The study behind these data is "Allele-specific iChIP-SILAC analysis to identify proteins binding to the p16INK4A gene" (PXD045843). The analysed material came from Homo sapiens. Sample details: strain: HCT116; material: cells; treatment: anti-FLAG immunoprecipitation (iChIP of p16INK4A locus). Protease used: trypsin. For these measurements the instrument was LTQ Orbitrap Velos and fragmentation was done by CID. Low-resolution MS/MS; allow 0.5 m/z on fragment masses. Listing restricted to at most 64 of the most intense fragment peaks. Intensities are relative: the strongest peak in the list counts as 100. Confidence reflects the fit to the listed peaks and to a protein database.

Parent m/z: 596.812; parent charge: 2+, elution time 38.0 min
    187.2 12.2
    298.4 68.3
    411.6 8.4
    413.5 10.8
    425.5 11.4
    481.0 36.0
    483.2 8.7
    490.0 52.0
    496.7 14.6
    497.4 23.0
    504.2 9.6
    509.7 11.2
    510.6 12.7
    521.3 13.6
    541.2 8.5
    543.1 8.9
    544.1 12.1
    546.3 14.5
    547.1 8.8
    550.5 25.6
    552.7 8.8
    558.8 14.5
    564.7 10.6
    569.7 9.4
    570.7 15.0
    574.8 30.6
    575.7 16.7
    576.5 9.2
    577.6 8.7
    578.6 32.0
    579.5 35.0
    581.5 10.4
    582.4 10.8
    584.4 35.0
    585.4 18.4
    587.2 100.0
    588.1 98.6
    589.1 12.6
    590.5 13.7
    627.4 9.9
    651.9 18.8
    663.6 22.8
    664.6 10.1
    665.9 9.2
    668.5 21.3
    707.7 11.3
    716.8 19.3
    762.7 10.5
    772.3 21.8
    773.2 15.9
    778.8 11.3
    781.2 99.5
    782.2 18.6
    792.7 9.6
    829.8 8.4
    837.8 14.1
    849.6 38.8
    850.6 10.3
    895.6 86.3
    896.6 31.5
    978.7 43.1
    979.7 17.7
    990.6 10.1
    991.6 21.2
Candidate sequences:
1. TLEGELHDLR[Label:13C(6)15N(4)] - secure, 99%
PTMs: a heavy SILAC label on R10
Chemical formula: C44[13C]6H83N11[15N]4O18
Theoretical neutral mass: 1191.6123 Da
Share of listed intensity explained: 32%
Bonds covered: 7 of 9
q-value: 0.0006
Order not shown by the fragments: T1-L2, L9-R10
Matched peaks: {"895.6": "b8+", "298.4": "y2+", "490.0": "y8++", "978.7": "y8+", "849.6": "y7+", "896.6": "b8+ isotope", "550.5": "y4+", "663.6": "y5+", "979.7": "y8+ isotope", "187.2": "a2+", "425.5": "y7++", "413.5": "y3+", "850.6": "y7+ isotope", "990.6": "b9-H2O+", "664.6": "y5+ isotope", "792.7": "y6+"}